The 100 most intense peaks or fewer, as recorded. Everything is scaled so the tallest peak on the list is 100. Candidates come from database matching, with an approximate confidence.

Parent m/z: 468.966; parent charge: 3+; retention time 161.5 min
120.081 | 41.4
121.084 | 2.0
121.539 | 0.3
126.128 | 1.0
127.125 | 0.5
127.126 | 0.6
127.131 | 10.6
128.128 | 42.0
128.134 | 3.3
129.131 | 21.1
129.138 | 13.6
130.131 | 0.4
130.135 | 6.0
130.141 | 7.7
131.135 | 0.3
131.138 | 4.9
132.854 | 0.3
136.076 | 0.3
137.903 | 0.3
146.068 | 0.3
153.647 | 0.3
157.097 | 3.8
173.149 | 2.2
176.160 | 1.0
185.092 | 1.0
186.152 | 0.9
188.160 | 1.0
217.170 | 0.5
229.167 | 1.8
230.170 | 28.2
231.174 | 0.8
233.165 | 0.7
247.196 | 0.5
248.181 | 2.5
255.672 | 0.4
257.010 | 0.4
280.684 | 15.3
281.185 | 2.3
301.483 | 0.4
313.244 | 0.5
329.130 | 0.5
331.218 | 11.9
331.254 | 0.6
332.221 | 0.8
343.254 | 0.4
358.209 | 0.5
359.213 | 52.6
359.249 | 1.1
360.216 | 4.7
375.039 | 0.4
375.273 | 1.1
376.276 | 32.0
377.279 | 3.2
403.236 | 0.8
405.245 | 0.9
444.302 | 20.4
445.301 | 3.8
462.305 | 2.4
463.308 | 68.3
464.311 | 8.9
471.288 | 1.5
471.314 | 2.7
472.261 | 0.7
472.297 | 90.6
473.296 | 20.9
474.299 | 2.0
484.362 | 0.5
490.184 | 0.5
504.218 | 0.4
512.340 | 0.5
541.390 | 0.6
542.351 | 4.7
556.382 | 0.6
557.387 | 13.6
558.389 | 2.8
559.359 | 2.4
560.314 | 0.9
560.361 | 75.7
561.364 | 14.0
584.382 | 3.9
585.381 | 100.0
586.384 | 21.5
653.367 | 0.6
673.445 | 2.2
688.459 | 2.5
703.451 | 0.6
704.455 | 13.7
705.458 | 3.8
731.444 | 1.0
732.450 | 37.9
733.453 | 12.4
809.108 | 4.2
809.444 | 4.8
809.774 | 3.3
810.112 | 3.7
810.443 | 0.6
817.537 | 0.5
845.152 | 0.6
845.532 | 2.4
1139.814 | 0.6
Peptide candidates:
1. [TMT6plex]-EIIFLPSK[TMT6plex]	0.99
Mods: a TMT 6/10/11-plex tag on the N-terminus and a TMT 6/10/11-plex tag on K8
Matched intensity: 93%
Bond coverage: 7 of 7
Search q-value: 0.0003
Protein: Laminin subunit alpha-3 (LAMA3, Q16787)
Protein's organism: Homo sapiens
Precursor neutral mass: 1403.876 Da
Ions assigned:
  376.276 y1+ +K[TMT6plex]
  463.308 y2+ +S
  560.361 y3+ +P
  280.684 y3++
  673.445 y4+ +L
  359.213 b1+ +[TMT6plex]-E
  472.297 b2+ +I
  585.381 b3+ +I
  732.450 b4+ +F
  845.532 b5+ +L
  359.249 y1-NH3+
  445.301 y2-H2O+
  542.351 y3-H2O+
  331.218 a1+
  444.302 a2+
  557.387 a3+
  704.455 a4+
  817.537 a5+
  157.097 int(PS-CO)
  185.092 int(PS)
  120.081 imm(F)
  230.170 intact tag
  126.128 reporter
  127.125 reporter
  127.126 reporter
  127.131 reporter
  128.128 reporter
  128.134 reporter
  129.131 reporter
  129.138 reporter
  130.131 reporter
  130.135 reporter
  130.141 reporter
  131.135 reporter
  131.138 reporter
  121.084 imm(F) isotope
  231.174 intact tag isotope
  281.185 y3++ isotope
  332.221 a1+ isotope
  360.216 b1+ isotope
  377.279 y1+ isotope
  464.311 y2+ isotope
  473.296 b2+ isotope
  474.299 b2+ 2nd isotope
  558.389 a3+ isotope
  561.364 y3+ isotope
  586.384 b3+ isotope
  705.458 a4+ isotope
  733.453 b4+ isotope

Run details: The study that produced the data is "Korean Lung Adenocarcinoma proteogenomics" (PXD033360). This one is from Homo sapiens. Conditions of this sample: material: lung tissue; clinical group: never-smoker lung adenocarcinoma without EGFR or ALK alteration; extract: tryptic peptides, high-pH reversed-phase fraction, global proteome; fraction: 19. Peptides were generated by digestion with trypsin. Note that the data were acquired on Q Exactive with HCD fragmentation.